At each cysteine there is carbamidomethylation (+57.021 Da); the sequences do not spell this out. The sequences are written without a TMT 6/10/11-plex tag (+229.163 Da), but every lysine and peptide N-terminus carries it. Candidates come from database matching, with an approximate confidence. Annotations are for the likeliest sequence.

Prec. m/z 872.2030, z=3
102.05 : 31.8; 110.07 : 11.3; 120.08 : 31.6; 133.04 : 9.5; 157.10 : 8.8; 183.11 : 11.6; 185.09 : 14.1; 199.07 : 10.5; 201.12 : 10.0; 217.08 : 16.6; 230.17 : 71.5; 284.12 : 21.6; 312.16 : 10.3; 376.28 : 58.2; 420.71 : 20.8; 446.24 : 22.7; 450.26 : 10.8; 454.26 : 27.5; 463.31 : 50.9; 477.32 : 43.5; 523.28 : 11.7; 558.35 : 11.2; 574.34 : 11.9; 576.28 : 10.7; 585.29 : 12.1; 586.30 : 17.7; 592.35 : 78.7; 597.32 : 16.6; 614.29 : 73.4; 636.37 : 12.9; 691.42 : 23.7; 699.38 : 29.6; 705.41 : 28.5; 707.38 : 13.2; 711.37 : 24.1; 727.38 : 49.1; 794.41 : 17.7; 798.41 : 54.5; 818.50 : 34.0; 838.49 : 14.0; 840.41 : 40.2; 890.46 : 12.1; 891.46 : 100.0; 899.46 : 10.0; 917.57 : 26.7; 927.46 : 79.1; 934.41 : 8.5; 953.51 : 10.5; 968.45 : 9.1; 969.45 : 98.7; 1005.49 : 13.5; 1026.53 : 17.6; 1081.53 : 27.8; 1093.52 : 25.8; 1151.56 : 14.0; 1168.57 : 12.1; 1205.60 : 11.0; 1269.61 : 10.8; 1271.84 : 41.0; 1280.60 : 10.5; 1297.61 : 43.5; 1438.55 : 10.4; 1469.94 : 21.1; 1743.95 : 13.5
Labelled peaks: 376.28 (y1), 1271.84 (y8), 1469.94 (y10), 558.35 (b4), 705.41 (b5), 818.50 (b6), 917.57 (b7), 120.08 (Imm-F), 230.17 (whole tag)
Call: GISAFLVPMPTPGLTLGKK (confidence 90%)
Modifications: only the fixed ones | Formula: C114[13C]12H211N24[15N]3O29S | Theoretical neutral mass: 2613.5900 Da | Precursor error: -1.1 ppm | Explained intensity: 19% | Backbone bonds with an ion: 7 of 18 | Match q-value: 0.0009 | Source protein: Short-chain specific acyl-CoA dehydrogenase, mitochondrial (ACADS, P16219) | Protein positions: 209-227 | Neutral mass: 2613.587 Da

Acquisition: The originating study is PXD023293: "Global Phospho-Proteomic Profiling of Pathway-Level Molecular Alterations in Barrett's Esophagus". Taxonomy: Homo sapiens. The proteins were cleaved with trypsin. Acquired on Q Exactive HF-X. Multiply charged fragments may be listed at their singly charged m/z, since the data were charge-deconvoluted.